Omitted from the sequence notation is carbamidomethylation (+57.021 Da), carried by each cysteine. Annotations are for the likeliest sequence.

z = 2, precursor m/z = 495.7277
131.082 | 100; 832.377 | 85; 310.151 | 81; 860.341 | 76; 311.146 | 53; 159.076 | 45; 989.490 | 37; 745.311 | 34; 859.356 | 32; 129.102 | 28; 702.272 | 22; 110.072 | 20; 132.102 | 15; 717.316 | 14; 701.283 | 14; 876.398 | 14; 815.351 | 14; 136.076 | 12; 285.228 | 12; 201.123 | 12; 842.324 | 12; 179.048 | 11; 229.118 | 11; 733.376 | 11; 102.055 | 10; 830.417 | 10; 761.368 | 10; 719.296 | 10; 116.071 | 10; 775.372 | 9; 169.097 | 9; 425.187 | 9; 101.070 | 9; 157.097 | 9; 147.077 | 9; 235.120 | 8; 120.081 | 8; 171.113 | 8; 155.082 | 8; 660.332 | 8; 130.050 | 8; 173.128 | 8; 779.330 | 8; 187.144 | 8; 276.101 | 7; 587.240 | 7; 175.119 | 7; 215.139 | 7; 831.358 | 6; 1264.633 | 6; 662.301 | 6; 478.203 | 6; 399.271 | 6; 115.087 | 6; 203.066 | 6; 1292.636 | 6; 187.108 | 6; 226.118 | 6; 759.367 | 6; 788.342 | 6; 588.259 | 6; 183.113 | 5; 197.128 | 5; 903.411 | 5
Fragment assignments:
- y1, 132.102
- y5, 660.332
- y7, 832.377
- y8, 903.411
- b2, 159.076
- b7, 745.311
- b8, 859.356
- y2-NH3, 229.118
- y7-NH3, 815.351
- b8-NH3, 842.324
- a2, 131.082
- a7, 717.316
- a8, 831.358
- E immonium, 102.055
Proposed peptide: SAGDREENI (0.99)
Molecular formula: C38H63N13O18 | Precursor mass error: -0.6 ppm | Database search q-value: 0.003 | Precursor neutral mass: 989.441 Da | Order not fixed by the main ion series: G3-D4, R5-E7

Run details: Organism(s): Mus musculus. Peptides analyzed as is, no protease digest. MS instrument: Q Exactive.